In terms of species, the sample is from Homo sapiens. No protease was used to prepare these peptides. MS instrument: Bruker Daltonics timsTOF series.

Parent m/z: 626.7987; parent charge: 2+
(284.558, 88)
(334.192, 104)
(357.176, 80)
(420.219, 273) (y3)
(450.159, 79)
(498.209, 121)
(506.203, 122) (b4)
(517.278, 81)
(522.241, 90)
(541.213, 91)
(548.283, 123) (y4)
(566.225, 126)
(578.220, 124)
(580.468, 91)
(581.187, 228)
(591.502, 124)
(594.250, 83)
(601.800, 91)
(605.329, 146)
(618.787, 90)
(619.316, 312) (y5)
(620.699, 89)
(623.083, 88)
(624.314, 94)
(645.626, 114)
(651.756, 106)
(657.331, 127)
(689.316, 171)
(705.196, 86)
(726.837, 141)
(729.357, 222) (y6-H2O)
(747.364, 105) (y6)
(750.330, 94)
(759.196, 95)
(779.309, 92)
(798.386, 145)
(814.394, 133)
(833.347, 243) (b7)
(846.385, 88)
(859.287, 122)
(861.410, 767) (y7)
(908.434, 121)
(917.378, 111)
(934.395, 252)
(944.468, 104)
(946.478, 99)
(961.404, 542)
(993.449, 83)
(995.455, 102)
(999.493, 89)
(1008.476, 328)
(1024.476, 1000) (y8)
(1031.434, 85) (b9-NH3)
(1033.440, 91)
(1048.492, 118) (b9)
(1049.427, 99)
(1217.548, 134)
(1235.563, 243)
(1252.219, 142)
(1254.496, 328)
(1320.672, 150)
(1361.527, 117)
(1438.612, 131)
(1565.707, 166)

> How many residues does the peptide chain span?
Residues: 10.

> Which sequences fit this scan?
DLYNQAQSKW
Posterior probability: 0.99

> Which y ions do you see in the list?
y3, y4, y5, y6, y7 and y8.